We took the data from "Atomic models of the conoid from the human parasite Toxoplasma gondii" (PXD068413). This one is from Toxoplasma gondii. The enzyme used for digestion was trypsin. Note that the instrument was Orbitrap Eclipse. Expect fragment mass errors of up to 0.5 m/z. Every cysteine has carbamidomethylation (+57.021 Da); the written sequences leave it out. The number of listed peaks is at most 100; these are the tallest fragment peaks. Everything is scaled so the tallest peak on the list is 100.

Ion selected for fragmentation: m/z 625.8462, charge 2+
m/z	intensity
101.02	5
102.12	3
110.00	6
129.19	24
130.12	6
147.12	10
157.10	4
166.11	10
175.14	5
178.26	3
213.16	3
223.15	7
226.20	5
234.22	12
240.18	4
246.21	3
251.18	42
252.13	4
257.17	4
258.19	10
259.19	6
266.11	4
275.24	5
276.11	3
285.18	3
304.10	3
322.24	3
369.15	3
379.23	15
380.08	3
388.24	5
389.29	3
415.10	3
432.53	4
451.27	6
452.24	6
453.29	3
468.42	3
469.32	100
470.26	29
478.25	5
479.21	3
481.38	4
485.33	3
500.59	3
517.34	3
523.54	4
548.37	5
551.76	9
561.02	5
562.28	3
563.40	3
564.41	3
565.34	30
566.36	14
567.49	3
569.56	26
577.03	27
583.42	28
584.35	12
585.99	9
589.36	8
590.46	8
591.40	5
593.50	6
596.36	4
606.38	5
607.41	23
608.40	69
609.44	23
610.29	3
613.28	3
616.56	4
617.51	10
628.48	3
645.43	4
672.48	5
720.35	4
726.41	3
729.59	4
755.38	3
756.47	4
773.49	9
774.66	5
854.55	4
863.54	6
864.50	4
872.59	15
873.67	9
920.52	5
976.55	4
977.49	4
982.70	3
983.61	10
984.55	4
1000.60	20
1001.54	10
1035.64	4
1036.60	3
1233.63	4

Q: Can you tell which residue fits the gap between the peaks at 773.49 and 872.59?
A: Peak-to-peak difference 99.10; matches valine (V), residue mass 99.07.

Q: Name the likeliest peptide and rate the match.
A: LHQVQQEIQK (prob. 0.99)

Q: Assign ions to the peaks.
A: b2 at 251.18, y9++ at 569.56, y1-H2O at 129.19, y8 at 1000.60, b3 at 379.23, y7 at 872.59, y2-NH3 at 258.19, y1 at 147.12, y8-NH3 at 983.61, y8 isotope at 1001.54, y6 at 773.49, y7 isotope at 873.67, b5-NH3 at 589.36, a2 at 223.15, b7 at 863.54, H immonium at 110.00, y3 at 388.24, y2 at 275.24, b4 at 478.25, y6 isotope at 774.66, b5 at 606.38, b8 at 976.55, y5 at 645.43, b7 isotope at 864.50, y8-NH3 isotope at 984.55, y6-NH3 at 756.47, y7-H2O at 854.55, y2-H2O at 257.17, y4 at 517.34, b3 isotope at 380.08, y6-H2O at 755.38

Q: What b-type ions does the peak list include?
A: b2, b3, b4, b5, b7 and b8.

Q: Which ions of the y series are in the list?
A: y1, y2, y3, y4, y5, y6, y7, y8 and y9.